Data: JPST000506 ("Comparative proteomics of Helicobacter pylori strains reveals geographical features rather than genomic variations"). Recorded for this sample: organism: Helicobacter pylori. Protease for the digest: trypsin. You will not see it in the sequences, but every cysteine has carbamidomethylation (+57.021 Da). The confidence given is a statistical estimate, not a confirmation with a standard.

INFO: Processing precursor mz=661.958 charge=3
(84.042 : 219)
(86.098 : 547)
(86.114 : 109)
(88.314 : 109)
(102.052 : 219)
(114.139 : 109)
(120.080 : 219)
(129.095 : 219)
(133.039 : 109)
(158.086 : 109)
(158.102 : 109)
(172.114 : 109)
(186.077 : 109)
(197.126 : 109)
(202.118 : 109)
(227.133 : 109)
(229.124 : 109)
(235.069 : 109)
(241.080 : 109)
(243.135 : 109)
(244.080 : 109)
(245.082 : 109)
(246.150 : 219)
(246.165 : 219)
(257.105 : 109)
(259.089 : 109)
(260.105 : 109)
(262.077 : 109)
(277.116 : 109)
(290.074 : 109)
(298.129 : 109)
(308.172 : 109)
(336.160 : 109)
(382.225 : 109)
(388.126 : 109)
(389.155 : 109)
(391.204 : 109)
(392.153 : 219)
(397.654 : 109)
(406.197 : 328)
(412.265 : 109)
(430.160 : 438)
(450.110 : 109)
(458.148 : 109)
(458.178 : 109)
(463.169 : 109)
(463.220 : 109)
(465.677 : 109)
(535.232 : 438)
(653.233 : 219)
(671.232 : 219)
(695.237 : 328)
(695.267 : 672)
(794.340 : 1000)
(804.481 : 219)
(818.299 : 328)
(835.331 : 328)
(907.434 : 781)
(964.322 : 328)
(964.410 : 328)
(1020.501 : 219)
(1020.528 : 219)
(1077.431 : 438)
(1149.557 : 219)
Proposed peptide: NAEDFEEEIIVCECAR [fairly high]
Modified residues: only the fixed ones
Elemental formula: C81H126N22O32S2
Theoretical neutral mass: 1982.8350 Da
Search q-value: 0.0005
Measured neutral mass: 1982.852 Da
Labelled peaks:
mz,ion
794.340,y6
907.434,y7
695.267,y5
86.098,imm L/I
430.160,b4
535.232,y4
1077.431,b9
406.197,y3
818.299,b7-NH3
835.331,b7
120.080,imm F
1020.501,y8
1149.557,y9
389.155,y3-NH3